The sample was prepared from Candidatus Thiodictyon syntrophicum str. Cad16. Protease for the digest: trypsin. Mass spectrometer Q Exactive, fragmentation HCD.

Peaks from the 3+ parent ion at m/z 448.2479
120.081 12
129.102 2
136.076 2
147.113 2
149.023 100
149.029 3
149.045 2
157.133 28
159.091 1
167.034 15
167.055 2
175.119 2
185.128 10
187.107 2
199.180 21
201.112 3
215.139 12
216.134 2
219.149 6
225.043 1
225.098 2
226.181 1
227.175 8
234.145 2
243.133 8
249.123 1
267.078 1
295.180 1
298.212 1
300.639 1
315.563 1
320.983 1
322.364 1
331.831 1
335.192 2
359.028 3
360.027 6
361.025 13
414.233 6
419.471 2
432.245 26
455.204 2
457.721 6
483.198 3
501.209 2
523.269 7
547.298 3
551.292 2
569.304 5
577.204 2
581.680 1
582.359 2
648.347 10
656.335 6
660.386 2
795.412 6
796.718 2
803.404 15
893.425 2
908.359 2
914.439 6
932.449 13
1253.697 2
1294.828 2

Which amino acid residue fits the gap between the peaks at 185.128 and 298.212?
Spacing 113.084 -> leucine or isoleucine (L/I), residue mass 113.084.

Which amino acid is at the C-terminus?
Lysine (K).

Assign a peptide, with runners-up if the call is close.
ALILEFSHPTSK, highly likely

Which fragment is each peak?
ion	m/z
a2	157.133
y4	432.245
y7	803.404
y8	932.449
F immonium	120.081
b2	185.128
y9²⁺	523.269
y8-H2O	914.439
y6	656.335
y8-H2O²⁺	457.721
y4-H2O	414.233
y5	569.304
y5-H2O	551.292
y2	234.145
y1	147.113
y1-H2O	129.102
y11-H2O	1253.697
EFSH internal	501.209
y3	335.192
y2-H2O	216.134
b3	298.212

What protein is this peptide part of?
Ubiquinone/menaquinone biosynthesis C-methyltransferase UbiE (ubiE, A0A2K8U2F9), residues 164 to 175.